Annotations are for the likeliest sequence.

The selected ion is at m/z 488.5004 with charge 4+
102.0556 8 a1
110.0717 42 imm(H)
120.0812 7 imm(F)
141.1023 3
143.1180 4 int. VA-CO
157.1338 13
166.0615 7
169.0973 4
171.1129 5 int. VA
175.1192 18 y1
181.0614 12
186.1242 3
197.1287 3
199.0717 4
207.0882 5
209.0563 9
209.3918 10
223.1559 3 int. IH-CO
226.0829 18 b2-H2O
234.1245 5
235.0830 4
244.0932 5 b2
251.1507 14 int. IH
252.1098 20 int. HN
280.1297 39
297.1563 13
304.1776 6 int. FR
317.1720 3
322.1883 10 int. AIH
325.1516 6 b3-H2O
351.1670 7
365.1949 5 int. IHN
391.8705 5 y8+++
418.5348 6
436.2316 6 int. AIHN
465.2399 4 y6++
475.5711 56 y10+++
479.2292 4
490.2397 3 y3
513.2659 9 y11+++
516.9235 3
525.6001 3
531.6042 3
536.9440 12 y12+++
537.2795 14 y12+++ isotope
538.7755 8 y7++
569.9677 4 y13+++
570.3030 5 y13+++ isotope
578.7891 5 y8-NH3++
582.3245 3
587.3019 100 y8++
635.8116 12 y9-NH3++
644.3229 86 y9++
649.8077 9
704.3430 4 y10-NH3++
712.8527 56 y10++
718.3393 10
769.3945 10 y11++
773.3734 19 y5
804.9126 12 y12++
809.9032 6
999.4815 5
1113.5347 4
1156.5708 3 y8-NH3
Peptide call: ENVAIHNPFRPWWER
How sure: very strong
Modified residues: none
Cleavages seen: 11 of 14
Measured neutral mass: 1949.972 Da
Order taken from the database: E1-N2, P11-W12, W13-E14

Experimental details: The sample material stems from Homo sapiens. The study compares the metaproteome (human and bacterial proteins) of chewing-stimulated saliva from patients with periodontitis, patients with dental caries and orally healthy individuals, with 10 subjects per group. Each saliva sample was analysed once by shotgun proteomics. Sample conditions: material: stimulated saliva; extract: LysC and trypsin digest; method: nano-LC C18 reversed phase, Q Exactive HF, top12 DDA HCD. Fragmented by HCD.